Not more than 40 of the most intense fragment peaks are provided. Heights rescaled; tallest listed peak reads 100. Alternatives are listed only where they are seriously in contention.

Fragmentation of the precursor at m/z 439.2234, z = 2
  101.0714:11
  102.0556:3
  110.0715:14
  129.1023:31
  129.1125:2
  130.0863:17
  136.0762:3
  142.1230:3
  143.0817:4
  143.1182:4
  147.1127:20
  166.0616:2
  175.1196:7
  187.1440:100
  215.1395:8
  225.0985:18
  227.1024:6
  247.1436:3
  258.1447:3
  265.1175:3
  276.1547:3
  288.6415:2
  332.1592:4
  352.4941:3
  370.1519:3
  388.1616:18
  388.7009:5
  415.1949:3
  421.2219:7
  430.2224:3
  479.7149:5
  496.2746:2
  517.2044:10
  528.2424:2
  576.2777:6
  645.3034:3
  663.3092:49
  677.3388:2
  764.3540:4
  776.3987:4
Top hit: TISHYEK
Est. probability: 0.98
Modifications: none
Elemental formula: C39H60N10O13
Theoretical neutral mass: 876.4341 Da
Bonds covered: 5 of 6
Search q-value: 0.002
Taxon: Mus musculus
Precursor neutral mass: 876.432 Da
Fragment assignments:
| m/z | ion |
|---|---|
| 102.0556 | imm. E |
| 110.0715 | imm. H |
| 129.1023 | y1-H2O |
| 130.0863 | y1-NH3 |
| 136.0762 | imm. Y |
| 147.1127 | y1 |
| 187.1440 | a2 |
| 215.1395 | b2 |
| 225.0985 | internal-SH |
| 258.1447 | y2-H2O |
| 276.1547 | y2 |
| 288.6415 | y4 2+ |
| 332.1592 | y5 2+ |
| 370.1519 | internal-SHY-H2O |
| 388.1616 | internal-SHY |
| 388.7009 | y6 2+ |
| 421.2219 | b4-H2O |
| 430.2224 | precursor-H2O 2+ |
| 517.2044 | internal-SHYE |
| 576.2777 | y4 |
| 645.3034 | y5-H2O |
| 663.3092 | y5 |
| 776.3987 | y6 |

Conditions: The sample originates from Mus musculus. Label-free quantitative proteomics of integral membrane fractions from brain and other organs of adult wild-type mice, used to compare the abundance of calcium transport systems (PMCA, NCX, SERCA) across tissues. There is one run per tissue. Recorded for this sample: genotype: wild type; material: kidney; extract: integral membrane fraction (carbonate-extracted); time: adult. Proteins were cut into peptides with trypsin.